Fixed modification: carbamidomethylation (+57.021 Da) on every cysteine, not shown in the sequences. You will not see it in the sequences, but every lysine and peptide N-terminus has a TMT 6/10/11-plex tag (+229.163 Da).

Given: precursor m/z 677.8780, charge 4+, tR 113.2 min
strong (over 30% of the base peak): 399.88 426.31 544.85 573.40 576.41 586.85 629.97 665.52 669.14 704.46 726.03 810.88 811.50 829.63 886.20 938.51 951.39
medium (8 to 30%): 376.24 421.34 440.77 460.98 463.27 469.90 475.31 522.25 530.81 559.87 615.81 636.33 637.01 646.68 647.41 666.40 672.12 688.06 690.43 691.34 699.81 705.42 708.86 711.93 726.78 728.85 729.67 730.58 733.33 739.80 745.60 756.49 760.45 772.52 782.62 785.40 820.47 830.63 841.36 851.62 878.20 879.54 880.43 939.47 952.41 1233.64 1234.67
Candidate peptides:
#1 YEPNFAHGLASLQIPHGATVK - high
PTMs: only the fixed ones
Molecular formula: C119[13C]8H196N30[15N]2O33
Calculated monoisotopic mass: 2707.4852 Da
Error: -0.8 ppm
Share of listed intensity explained: 63%
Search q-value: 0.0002
Protein: Phagosome assembly factor 1 (PHAF1, Q9BSU1)
Residues: 149-169
Organism: Homo sapiens
Annotated peaks: 829.63 b13^2, 886.20 b14^2, 586.85 y15^3, 573.40 b8^2, 951.39 b6, 665.52 b10^2, 810.88 y14^2, 938.51 y7, 726.03 y12^2, 629.97 b9^2, 544.85 b7^2, 704.46 y5, 669.14 b16^3, 576.41 y3, 469.90 y7^2, 782.62 y13^2, 879.54 y15^2, 690.43 y11^2, 939.47 y7 M+1, 952.41 b6 M+1, 376.24 y1, 756.49 b12-18^2, 522.25 b2, 711.93 b18^3, 733.33 b4, 708.86 b11^2, 475.31 y2, 705.42 y5 M+1, 647.41 y4, 841.36 y6, 421.34 y6^2, 745.60 b19^3

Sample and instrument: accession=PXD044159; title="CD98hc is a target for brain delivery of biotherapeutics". The specimen is from Homo sapiens. The proteins had been digested by trypsin. Acquisition details: instrument Orbitrap Fusion, fragmentation CID. MS2 resolution: low (0.5 m/z tolerance).